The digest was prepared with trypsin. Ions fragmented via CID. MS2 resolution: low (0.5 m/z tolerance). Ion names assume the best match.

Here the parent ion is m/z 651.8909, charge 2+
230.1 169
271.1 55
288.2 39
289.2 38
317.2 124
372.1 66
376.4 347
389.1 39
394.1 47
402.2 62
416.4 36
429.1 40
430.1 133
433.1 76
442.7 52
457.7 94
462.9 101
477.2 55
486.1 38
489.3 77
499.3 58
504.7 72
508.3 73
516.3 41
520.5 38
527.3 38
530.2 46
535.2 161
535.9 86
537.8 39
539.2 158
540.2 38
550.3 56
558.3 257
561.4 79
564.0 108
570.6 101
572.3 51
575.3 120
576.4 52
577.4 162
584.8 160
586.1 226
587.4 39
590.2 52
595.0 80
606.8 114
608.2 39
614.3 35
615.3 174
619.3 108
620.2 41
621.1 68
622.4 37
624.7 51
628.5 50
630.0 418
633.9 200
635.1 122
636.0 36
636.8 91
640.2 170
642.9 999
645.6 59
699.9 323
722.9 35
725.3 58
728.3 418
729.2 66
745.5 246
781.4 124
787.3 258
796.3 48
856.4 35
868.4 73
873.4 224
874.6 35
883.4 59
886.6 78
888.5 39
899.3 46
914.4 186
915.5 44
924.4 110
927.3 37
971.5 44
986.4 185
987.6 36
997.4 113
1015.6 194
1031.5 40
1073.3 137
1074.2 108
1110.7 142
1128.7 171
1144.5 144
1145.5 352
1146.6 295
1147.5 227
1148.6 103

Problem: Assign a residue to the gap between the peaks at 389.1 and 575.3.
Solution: The observed gap, 186.2, agrees with the residue mass of tryptophan (W), 186.1.

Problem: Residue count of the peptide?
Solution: Residue count: 9.

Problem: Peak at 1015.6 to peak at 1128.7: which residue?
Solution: The spacing of 113.1 matches leucine or isoleucine (L/I), whose residue mass is 113.1.

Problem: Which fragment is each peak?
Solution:
y2-NH3: 271.1
y2: 288.2
b1: 317.2
y3-NH3: 372.1
y3: 389.1
a2: 402.2
b2: 430.1
a3: 530.2
b3: 558.3
y4: 575.3
y4 13C: 576.4
b4: 615.3
p-H2O++: 642.9
b5: 728.3
b5 13C: 729.2
y6: 745.5
y7-NH3: 856.4
y7: 873.4
b6: 914.4
b6 13C: 915.5
y8: 986.4
b7-H2O: 997.4
b7: 1015.6
b8-H2O: 1110.7
b8: 1128.7

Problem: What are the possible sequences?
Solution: (tmt)-SLQGLWTIR
Match probability: 0.99